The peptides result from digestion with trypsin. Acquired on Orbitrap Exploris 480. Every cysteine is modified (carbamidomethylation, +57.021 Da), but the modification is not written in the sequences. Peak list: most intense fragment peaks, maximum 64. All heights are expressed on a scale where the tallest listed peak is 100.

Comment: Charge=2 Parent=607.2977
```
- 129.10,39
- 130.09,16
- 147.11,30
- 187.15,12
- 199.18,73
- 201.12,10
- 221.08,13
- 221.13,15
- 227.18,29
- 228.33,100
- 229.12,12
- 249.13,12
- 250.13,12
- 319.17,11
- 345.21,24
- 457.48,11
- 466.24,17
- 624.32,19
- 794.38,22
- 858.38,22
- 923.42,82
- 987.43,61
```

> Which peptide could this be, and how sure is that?
LIESM(ox)ASFGSR
Assignment confidence: 99%

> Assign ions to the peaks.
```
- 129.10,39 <none>
- 130.09,16 <none>
- 147.11,30 <none>
- 187.15,12 <none>
- 199.18,73 <a(2)>
- 201.12,10 <none>
- 221.08,13 <none>
- 221.13,15 <none>
- 227.18,29 <b(2)>
- 228.33,100 <none>
- 229.12,12 <none>
- 249.13,12 <none>
- 250.13,12 <none>
- 319.17,11 <y(3)>
- 345.21,24 <none>
- 457.48,11 <none>
- 466.24,17 <y(4)>
- 624.32,19 <y(6)>
- 794.38,22 <y(8)-CH4SO>
- 858.38,22 <y(8)>
- 923.42,82 <y(9)-CH4SO>
- 987.43,61 <y(9)>
```

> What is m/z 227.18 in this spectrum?
The peak at m/z 227.18 belongs to b(2), i.e. the first 2 residues (LI), charge 1+.